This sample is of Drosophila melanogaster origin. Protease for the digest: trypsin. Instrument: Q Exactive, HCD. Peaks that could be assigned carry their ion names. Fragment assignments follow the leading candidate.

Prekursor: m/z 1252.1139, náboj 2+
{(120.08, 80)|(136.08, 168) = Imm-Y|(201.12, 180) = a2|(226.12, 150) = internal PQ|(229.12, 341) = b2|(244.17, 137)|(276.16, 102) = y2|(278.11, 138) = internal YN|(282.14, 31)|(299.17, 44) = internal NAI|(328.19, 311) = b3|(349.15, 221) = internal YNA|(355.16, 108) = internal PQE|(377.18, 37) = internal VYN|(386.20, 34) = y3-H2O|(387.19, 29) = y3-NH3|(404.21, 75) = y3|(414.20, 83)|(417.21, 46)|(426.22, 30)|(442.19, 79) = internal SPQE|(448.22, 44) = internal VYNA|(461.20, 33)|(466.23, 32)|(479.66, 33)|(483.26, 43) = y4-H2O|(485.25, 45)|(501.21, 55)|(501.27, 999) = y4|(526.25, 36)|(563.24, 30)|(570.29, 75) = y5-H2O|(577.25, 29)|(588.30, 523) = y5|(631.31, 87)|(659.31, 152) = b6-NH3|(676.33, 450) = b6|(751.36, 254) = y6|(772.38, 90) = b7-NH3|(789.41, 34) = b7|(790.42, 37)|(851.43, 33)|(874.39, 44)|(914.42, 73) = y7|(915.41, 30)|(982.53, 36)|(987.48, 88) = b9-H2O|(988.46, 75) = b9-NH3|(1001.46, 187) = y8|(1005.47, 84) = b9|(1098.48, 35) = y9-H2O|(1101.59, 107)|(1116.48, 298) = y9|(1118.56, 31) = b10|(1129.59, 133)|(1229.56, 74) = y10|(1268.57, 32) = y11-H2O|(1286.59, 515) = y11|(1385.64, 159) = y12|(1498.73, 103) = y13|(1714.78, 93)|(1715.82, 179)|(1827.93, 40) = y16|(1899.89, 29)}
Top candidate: DLVYNAISELVGIDSYYSPQEK, 99%
PTMs: none
Chemical formula: C113H171N25O39
Error: -1.3 ppm
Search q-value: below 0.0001
Source protein: Rabaptin-5-associated exchange factor for Rab5 (Rabex-5, Q9W0H9)
Position in protein: 269-290
Taxon: Drosophila melanogaster
Precursor neutral mass: 2502.213 Da
Order not shown by the fragments: D1-L2, Y4-A6, S8-E9, E21-K22